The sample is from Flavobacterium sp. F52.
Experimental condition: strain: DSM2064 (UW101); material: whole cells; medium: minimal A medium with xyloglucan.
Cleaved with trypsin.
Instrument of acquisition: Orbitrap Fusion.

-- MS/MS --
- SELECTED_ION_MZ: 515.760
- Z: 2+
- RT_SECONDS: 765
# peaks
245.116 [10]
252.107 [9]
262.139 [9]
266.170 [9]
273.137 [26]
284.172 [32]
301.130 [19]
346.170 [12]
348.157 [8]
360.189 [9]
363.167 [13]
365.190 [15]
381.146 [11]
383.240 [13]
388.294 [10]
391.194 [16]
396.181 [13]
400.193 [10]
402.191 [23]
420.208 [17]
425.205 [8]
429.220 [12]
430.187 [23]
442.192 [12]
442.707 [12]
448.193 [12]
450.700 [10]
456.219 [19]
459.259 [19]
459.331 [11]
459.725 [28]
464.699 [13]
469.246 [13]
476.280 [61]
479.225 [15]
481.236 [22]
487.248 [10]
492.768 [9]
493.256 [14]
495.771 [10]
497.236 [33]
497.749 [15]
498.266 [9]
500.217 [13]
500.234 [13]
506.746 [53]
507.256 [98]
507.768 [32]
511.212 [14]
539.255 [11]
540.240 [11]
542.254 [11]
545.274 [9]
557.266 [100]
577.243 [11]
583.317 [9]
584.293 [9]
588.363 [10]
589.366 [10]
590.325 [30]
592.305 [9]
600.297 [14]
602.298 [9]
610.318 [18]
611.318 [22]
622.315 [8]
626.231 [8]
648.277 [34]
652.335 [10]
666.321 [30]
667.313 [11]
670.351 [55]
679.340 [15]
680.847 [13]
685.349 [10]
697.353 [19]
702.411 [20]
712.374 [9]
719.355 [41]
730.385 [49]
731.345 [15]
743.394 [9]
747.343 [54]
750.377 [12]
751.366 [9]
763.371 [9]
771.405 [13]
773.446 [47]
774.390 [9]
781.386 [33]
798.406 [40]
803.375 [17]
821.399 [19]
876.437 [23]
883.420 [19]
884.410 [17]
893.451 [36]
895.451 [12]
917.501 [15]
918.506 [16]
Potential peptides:
1. HYFEAVHK (99%)
Modifications: none | Molecular formula: C49H67N13O12 | Calculated monoisotopic mass: 1029.5032 Da | Share of listed intensity explained: 26% | Cleavages seen: 7 of 7 | Neutral mass: 1029.505 Da
Fragment matches: 273.137 a2; 284.172 y2; 301.130 b2; 348.157 int FEA; 383.240 y3; 420.208 a3; 430.187 b3-H2O; 442.707 b7^2; 448.193 b3; 506.746 prec-H2O^2; 577.243 b4; 583.317 y5; 648.277 b5; 712.374 y6-H2O; 719.355 a6; 730.385 y6; 747.343 b6; 876.437 y7-NH3; 884.410 b7; 893.451 y7
Looks chimeric with: LNHQFTDR, charge 2, m/z 515.76; its peaks: 365.190 b3; 391.194 y3; 666.321 y5; 803.375 y6